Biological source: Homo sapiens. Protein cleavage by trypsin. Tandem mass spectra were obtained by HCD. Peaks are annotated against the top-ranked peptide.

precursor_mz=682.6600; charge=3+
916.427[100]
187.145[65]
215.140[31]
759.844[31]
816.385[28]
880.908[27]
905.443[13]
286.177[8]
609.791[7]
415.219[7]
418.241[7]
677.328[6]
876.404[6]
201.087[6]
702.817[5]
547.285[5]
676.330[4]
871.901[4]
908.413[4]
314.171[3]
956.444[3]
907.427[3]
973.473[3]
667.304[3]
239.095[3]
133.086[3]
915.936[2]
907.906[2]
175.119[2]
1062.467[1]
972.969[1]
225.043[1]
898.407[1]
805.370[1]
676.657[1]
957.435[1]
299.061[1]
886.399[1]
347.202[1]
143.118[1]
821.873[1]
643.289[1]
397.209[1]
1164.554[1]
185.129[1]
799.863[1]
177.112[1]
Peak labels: y1 +R = 175.119, y3 +AT = 347.202, y4 +A = 418.241, y5 +E = 547.285, y6 +E = 676.330, y7 +E = 805.370, y8 +A = 876.404, y10 +AD = 1062.467, y11++ +R = 609.791, y12++ +N(+0.98) = 667.304, y13++ +A = 702.817, y14++ +N = 759.844, y15++ +I = 816.385, y16++ +E = 880.908, y17++ +A = 916.427, y18++ +L = 972.969, b2 +TL = 215.140, b3 +A = 286.177, b4 +E = 415.219, y16-H2O++ = 871.901, y17-H2O++ = 907.427, y17-NH3++ = 907.906, b4-H2O = 397.209, a2 = 187.145, prec-H2O+++ = 676.657, internal-LA = 185.129, internal-AE = 201.087, internal-LAE = 314.171, y18++ isotope = 973.473
Shortlist:
#1 TLAEINAN(+0.98)RADAEEEAATR (confidence 90%)
Elemental formula: C82H136N26O35; Backbone bonds with an ion: 16 of 18; Organism: Homo sapiens; Precursor neutral mass: 2044.958 Da; Residues the ladder does not order: A10-D11, A17-T18